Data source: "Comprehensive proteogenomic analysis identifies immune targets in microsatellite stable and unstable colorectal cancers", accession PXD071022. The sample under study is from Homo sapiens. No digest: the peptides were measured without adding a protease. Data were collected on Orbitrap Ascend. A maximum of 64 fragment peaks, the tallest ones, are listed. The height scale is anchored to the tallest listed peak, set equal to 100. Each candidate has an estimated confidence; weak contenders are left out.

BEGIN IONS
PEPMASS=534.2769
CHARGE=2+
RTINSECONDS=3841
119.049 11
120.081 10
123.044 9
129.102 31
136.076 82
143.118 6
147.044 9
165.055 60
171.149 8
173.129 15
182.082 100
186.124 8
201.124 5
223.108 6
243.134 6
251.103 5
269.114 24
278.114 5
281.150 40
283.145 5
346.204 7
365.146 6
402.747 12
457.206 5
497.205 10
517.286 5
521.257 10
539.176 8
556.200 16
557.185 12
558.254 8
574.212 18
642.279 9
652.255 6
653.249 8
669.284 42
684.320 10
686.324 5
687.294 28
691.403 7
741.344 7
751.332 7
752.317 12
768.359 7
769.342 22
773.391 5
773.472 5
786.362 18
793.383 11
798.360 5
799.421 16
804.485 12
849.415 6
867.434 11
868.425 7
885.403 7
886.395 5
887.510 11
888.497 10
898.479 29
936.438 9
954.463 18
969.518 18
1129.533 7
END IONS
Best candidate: LSELKPMSY 0.99
Backbone bonds with an ion: 5 of 8; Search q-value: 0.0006; Neutral mass: 1066.539 Da; Residues the ladder does not order: E3-K5, P6-M7
Fragment matches: {"136.076": "immonium Y", "173.129": "a2", "182.082": "y1", "201.124": "b2", "251.103": "y2-18", "269.114": "y2", "497.205": "y4", "849.415": "y7-18", "867.434": "y7", "954.463": "y8"}